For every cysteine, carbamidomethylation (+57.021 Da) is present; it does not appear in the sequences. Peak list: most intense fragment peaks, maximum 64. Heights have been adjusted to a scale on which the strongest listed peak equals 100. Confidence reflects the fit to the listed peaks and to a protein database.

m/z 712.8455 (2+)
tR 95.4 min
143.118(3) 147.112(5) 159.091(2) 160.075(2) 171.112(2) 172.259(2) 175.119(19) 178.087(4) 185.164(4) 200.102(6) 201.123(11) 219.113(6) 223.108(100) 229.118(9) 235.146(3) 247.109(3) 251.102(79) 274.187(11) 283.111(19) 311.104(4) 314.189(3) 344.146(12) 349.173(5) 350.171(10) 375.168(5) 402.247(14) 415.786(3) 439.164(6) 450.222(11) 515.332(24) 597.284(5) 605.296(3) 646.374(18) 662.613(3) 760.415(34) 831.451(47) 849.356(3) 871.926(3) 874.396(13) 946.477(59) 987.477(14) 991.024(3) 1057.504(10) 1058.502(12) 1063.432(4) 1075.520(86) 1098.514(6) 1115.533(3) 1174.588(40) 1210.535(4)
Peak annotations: 175.119 -> y(1), 274.187 -> y(2), 402.247 -> y(3), 515.332 -> y(4), 646.374 -> y(5), 760.415 -> y(6), 831.451 -> y(7), 946.477 -> y(8), 1075.520 -> y(9), 1174.588 -> y(10), 251.102 -> b(2), 350.171 -> b(3), 1057.504 -> y(9)-H2O, 1058.502 -> y(9)-NH3, 223.108 -> a(2), 201.123 -> int VE-CO, 229.118 -> int VE, 344.146 -> int VED
Sequences that fit: {"SYVEDANMLQVR": "99%"}
PTMs: none
Chemical formula: C60H97N17O21S
Intensity explained: 79%
Backbone bonds with an ion: 10 of 11
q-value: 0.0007
Organism: Bdellovibrio bacteriovorus
Observed mass: 1423.676 Da
Residues whose order the peaks leave open: S1-Y2

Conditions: Recorded for this sample: organism: Bdellovibrio bacteriovorus; material: cells; extract: whole cell extract; method: Q Exactive, HCD, 120 min gradient. Protease for the digest: trypsin. The fragmentation method was HCD.